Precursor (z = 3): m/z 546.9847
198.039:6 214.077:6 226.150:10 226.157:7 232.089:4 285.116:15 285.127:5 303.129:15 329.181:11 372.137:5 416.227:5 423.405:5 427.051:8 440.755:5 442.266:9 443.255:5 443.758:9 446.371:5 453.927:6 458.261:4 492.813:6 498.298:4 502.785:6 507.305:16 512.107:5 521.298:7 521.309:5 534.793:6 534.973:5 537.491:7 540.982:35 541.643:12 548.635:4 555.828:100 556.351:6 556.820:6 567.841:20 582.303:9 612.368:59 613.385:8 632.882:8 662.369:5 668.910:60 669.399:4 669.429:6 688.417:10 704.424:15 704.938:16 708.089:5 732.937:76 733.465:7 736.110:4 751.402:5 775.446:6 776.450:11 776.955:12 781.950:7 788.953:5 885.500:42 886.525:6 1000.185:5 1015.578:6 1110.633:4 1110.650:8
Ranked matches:
1. SSGALLPKPQMRGLLA, 0.99
Modifications: none; Calculated mass: 1637.9287 Da; Mass error: +2.2 ppm; Intensity explained: 64%; Protein match: Cytochrome c oxidase subunit 6C (Cox6c, Q9CPQ1); Organism: Mus musculus; Measured neutral mass: 1637.932 Da; Residues whose order the peaks leave open: P9-G13
Interpreted peaks:
198.039 6 ?
214.077 6 ?
226.150 10 ?
226.157 7 int(PK)
232.089 4 b3
285.116 15 b4-H2O
285.127 5 ?
303.129 15 b4
329.181 11 int(SGAL)
372.137 5 ?
416.227 5 ?
423.405 5 ?
427.051 8 ?
440.755 5 ?
442.266 9 ?
443.255 5 y8++
443.758 9 ?
446.371 5 ?
453.927 6 ?
458.261 4 ?
492.813 6 ?
498.298 4 ?
502.785 6 ?
507.305 16 y9++
512.107 5 ?
521.298 7 ?
521.309 5 ?
534.793 6 ?
534.973 5 ?
537.491 7 ?
540.982 35 precursor-H2O+++
541.643 12 ?
548.635 4 ?
555.828 100 y10++
556.351 6 ?
556.820 6 ?
567.841 20 ?
582.303 9 int(PKPQM)
612.368 59 y11++
613.385 8 ?
632.882 8 ?
662.369 5 b13++
668.910 60 y12++
669.399 4 ?
669.429 6 ?
688.417 10 ?
704.424 15 y13++
704.938 16 ?
708.089 5 ?
732.937 76 y14++
733.465 7 ?
736.110 4 ?
751.402 5 ?
775.446 6 b15++
776.450 11 y15++
776.955 12 y15++ iso1
781.950 7 ?
788.953 5 ?
885.500 42 y8
886.525 6 ?
1000.185 5 ?
1015.578 6 ?
1110.633 4 ?
1110.650 8 y10

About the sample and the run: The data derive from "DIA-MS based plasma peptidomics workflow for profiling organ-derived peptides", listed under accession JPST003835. Species of origin: Mus musculus. Experimental condition: material: hippocampus; extract: endogenous peptide extract. No protease was added before measurement. MS instrument: timsTOF HT.